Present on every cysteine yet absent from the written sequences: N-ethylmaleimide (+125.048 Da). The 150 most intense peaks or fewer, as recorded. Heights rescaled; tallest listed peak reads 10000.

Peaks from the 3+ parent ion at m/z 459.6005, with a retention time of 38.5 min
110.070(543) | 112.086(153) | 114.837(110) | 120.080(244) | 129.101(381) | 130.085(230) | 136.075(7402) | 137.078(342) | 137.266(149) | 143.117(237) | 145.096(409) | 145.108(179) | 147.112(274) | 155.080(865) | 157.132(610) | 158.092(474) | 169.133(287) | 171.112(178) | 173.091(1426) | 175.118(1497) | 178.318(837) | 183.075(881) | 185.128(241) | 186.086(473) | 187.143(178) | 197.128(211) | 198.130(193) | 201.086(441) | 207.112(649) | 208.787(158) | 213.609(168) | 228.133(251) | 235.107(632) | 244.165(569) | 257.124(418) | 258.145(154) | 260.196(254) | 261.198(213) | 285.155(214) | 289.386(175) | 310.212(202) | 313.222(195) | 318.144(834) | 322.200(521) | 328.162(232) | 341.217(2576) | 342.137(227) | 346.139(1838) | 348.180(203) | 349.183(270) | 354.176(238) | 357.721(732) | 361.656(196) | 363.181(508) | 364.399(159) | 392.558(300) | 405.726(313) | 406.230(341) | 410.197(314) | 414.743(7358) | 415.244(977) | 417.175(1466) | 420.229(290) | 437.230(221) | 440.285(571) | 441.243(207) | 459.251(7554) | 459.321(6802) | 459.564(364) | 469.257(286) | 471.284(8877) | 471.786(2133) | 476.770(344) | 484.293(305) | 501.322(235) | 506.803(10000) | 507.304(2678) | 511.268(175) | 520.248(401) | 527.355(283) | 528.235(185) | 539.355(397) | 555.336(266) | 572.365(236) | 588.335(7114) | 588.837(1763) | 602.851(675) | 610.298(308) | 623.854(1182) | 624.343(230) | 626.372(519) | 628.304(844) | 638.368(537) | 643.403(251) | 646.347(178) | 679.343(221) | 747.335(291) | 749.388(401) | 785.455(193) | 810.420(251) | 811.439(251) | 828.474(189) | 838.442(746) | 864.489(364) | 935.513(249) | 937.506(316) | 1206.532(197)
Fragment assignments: 147.112 y1; 244.165 y2; 341.217 y3; 171.112 y3²⁺; 440.285 y4; 539.355 y5; 602.851 y11²⁺; 638.368 y12²⁺; 173.091 b2; 628.304 b6; 363.181 b7²⁺; 838.442 b8; 937.506 b9; 469.257 b9²⁺; 129.101 y1-H2O; 130.085 y1-NH3; 155.080 b2-H2O; 213.609 b4-H2O²⁺; 610.298 b6-H2O; 354.176 b7-H2O²⁺; 145.096 a2; 112.086 immonium R-NH3
Candidates, best first:
#1 TADRPSPIVVPPK	near certain, 99%
Chemical formula: C62H105N17O18
Precursor error: -1.9 ppm
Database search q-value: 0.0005
Precursor neutral mass: 1375.780 Da
Order not fixed by the main ion series: D3-S6

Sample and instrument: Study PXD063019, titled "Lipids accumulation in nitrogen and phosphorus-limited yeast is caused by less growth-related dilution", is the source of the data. Species in the dataset: Yarrowia lipolytica and Rhodotorula toruloides. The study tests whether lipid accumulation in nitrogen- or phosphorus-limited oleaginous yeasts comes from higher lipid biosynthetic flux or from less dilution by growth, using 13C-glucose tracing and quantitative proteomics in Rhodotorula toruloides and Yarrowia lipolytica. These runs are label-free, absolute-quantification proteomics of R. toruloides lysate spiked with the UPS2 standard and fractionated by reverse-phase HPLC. The sample: strain: IFO0880; material: cells; method: label-free data-dependent acquisition, Orbitrap Fusion Lumos. The protein sample was treated with trypsin for digestion. Fragment ions were generated by HCD.